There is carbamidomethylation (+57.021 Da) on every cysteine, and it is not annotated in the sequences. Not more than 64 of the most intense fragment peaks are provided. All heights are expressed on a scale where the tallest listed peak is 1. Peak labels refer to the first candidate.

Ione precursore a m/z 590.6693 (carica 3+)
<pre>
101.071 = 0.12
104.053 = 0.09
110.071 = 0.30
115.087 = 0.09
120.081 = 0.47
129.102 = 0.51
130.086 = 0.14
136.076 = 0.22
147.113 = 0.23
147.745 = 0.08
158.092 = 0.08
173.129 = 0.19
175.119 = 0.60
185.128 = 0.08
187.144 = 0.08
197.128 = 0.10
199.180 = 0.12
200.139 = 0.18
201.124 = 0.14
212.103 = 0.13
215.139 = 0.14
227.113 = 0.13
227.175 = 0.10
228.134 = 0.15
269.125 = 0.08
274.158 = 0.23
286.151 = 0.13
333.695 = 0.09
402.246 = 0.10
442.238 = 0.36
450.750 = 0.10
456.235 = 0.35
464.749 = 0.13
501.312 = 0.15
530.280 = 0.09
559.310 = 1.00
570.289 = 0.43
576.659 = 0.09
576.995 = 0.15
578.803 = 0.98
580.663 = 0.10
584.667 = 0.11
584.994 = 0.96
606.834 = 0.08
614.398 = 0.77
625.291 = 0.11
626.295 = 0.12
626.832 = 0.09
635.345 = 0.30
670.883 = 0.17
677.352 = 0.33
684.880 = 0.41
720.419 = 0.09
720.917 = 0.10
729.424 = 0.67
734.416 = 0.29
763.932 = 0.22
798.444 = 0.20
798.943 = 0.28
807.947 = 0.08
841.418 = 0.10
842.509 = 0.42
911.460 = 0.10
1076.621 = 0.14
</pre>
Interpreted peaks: y1 = 175.119, y3 = 402.246, y4 = 501.312, y5 = 614.398, y6 = 729.424, y7 = 842.509, y9 = 1076.621, y12 2+ = 763.932, b4 2+ = 274.158, b7 2+ = 464.749, b9 2+ = 578.803, b10 2+ = 635.345, b11 2+ = 684.880, b12 2+ = 734.416, b13 2+ = 798.444, y1-NH3 = 158.092, y2-NH3 = 286.151, b2-NH3 = 227.113, b4-NH3 = 530.280, b5-NH3 = 677.352, b7-NH3 = 911.460, b7-NH3 2+ = 456.235, b9-NH3 2+ = 570.289, b10-NH3 2+ = 626.832, precursor-H2O 3+ = 584.667, precursor-NH3 3+ = 584.994, int(VQ-CO) = 200.139, int(VQ) = 228.134, imm(Q) = 101.071, imm(H) = 110.071, imm(F) = 120.081, b13 2+ iso1 = 798.943
Rank 1: SRFRFPHIDLVVQR - firm
Elemental formula: C81H128N26O19; Calculated monoisotopic mass: 1768.9849 Da; Bonds covered: 10 of 13; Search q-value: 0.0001; Protein: Protein Niban 1 (NIBAN1, Q9BZQ8); Taxon: Homo sapiens; Observed mass: 1768.986 Da; Order not shown by the fragments: S1-R2, F3-R4, P6-H7

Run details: The sample originates from Homo sapiens. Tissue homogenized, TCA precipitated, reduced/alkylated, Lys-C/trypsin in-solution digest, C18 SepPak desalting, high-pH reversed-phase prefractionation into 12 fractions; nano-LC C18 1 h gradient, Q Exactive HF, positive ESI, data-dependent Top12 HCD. Sample details: material: right atrium biopsy; clinical group: mitral valve regurgitation; fraction: 6. Digestion enzyme: trypsin. The experiment used HCD for fragmentation.